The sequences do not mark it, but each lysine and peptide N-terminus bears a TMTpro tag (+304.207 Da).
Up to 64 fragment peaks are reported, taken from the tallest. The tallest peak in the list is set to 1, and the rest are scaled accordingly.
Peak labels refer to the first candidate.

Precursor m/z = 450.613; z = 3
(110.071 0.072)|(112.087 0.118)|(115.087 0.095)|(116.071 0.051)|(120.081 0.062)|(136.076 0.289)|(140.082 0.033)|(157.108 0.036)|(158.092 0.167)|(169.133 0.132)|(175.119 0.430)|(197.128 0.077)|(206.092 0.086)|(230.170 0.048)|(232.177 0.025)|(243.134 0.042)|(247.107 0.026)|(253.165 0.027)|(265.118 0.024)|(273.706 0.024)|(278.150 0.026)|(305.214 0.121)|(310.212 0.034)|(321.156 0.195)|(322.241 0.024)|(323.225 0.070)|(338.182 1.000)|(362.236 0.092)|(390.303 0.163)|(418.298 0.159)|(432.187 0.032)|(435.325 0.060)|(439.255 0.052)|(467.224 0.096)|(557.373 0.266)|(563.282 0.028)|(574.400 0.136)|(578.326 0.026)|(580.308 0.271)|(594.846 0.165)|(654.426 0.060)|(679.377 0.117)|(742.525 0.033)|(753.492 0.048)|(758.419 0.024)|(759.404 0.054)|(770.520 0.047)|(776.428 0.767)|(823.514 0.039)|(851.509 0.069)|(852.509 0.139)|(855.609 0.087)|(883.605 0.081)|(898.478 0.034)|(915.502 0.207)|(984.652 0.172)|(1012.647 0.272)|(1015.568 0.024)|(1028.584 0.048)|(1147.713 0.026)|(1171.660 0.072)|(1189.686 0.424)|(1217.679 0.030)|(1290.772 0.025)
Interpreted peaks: y1 at 175.119; y2 at 338.182; y3 at 467.224; y4 at 580.308; y5 at 679.377; y6 at 776.428; b1 at 418.298; b2 at 574.400; b4 at 770.520; b5 at 883.605; b6 at 1012.647; y1-18 at 157.108; y1-17 at 158.092; y2-17 at 321.156; y4-17 at 563.282; y6-18 at 758.419; y6-17 at 759.404; y7-17 at 915.502; b2-17 at 557.373; b3-17 at 654.426; b4-17 at 753.492; a1 at 390.303; a4 at 742.525; a5 at 855.609; a6 at 984.652; internal-PV-28 at 169.133; internal-PV at 197.128; internal-LE at 243.134; internal-PVL at 310.212; internal-PVLE at 439.255; immonium R-17 at 112.087; immonium Y at 136.076; whole tag at 305.214
Best match: IRPVLEYR (99%)
Mods: only the fixed ones
Monoisotopic mass: 1348.8152 Da
Intensity explained: 74%
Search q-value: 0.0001
Observed mass: 1348.817 Da
Order taken from the database: none

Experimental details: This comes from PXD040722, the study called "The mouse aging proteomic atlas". Biological source: Mus musculus. Recorded for this sample: strain: C57BL/6J; genotype: wild type; mixed in run: ages 6, 15, 24 and 30 months. The peptides come from proteins digested with trypsin. Mass spectrometer: Orbitrap Fusion Lumos.